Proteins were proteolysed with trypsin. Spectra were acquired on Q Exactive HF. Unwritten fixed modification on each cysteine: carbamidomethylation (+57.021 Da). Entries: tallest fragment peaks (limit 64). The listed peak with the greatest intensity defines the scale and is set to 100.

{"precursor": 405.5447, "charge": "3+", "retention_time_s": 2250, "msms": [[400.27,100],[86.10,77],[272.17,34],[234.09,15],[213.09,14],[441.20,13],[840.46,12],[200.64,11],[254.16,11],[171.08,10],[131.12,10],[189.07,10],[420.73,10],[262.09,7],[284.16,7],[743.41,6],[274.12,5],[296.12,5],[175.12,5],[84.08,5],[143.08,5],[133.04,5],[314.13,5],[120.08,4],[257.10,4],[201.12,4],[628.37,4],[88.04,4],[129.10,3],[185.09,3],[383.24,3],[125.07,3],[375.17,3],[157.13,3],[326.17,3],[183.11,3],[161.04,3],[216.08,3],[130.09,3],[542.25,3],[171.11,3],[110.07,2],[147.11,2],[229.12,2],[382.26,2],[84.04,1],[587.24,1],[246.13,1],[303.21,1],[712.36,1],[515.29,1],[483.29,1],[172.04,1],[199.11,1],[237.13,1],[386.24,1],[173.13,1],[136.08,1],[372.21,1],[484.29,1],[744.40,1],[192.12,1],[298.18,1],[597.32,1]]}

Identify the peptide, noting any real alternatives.
ICTPDIDPRK
ID confidence: 99%

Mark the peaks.
imm K-NH3	84.08
imm L/I	86.10
imm D	88.04
y1-H2O	129.10
y1-NH3	130.09
imm C(cam)	133.04
y1	147.11
int. TP-CO	171.11
int. PD-CO	185.09
y3-NH3²⁺	192.12
int. TP	199.11
y3²⁺	200.64
int. DI-CO	201.12
int. PD	213.09
int. DI	229.12
int. CT-CO	234.09
a2	246.13
int. PR	254.16
int. CT	262.09
b2	274.12
int. TPD-H2O	296.12
y2	303.21
int. TPD	314.13
int. PDI	326.17
y6²⁺	372.21
b3	375.17
y3-H2O	382.26
y3-NH3	383.24
y3	400.27
y7²⁺	420.73
int. PDID	441.20
y4	515.29
b5	587.24
y5	628.37
y6	743.41
y7	840.46

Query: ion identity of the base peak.
mz=400.27; ion=y3; description=the last 3 residues (PRK), charge 1+

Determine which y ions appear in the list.
y1, y2, y3, y4, y5, y6 and y7.